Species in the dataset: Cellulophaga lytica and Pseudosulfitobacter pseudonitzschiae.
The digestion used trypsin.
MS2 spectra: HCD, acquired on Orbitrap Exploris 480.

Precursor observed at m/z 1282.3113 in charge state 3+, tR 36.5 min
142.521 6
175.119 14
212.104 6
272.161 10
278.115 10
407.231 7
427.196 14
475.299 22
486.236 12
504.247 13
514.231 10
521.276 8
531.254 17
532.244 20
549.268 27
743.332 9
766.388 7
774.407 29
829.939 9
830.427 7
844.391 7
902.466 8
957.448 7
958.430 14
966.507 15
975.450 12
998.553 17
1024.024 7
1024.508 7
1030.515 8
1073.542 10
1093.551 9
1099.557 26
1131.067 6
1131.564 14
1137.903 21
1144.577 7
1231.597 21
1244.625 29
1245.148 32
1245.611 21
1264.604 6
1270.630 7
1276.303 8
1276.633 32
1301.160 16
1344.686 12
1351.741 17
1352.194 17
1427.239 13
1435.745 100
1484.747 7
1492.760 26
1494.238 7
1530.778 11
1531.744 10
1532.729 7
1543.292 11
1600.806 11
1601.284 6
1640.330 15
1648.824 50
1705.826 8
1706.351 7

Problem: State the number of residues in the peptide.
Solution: 36 amino acid residues.

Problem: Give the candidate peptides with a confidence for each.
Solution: LGTYNPNTNPATINLDVDSSVKWLSNGAQPSDTAKR - 99%

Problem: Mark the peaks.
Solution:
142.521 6 unknown
175.119 14 y1
212.104 6 int(NP)
272.161 10 b3
278.115 10 int(YN)
407.231 7 unknown
427.196 14 int(NPNT)
475.299 22 y4
486.236 12 unknown
504.247 13 unknown
514.231 10 unknown
521.276 8 a5
531.254 17 b5-H2O
532.244 20 b5-NH3
549.268 27 b5
743.332 9 b7-NH3
766.388 7 unknown
774.407 29 y7
829.939 9 y15(2+)
830.427 7 unknown
844.391 7 b8-NH3
902.466 8 y8
957.448 7 b9-H2O
958.430 14 b9-NH3
966.507 15 y18(2+)
975.450 12 b9
998.553 17 unknown
1024.024 7 y19(2+)
1024.508 7 unknown
1030.515 8 y10
1073.542 10 y20(2+)
1093.551 9 unknown
1099.557 26 unknown
1131.067 6 y21(2+)
1131.564 14 y21(2+) 13C
1137.903 21 unknown
1144.577 7 y11
1231.597 21 y12
1244.625 29 y23(2+)
1245.148 32 unknown
1245.611 21 unknown
1264.604 6 unknown
1270.630 7 unknown
1276.303 8 precursor-H2O(3+)
1276.633 32 precursor-NH3(3+)
1301.160 16 y24(2+)
1344.686 12 y13
1351.741 17 unknown
1352.194 17 unknown
1427.239 13 y27-NH3(2+)
1435.745 100 y27(2+)
1484.747 7 unknown
1492.760 26 y28(2+)
1494.238 7 unknown
1530.778 11 y14
1531.744 10 unknown
1532.729 7 unknown
1543.292 11 y29(2+)
1600.806 11 unknown
1601.284 6 unknown
1640.330 15 y31-NH3(2+)
1648.824 50 y31(2+)
1705.826 8 y32(2+)
1706.351 7 unknown

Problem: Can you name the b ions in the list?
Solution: b3, b5 and b9.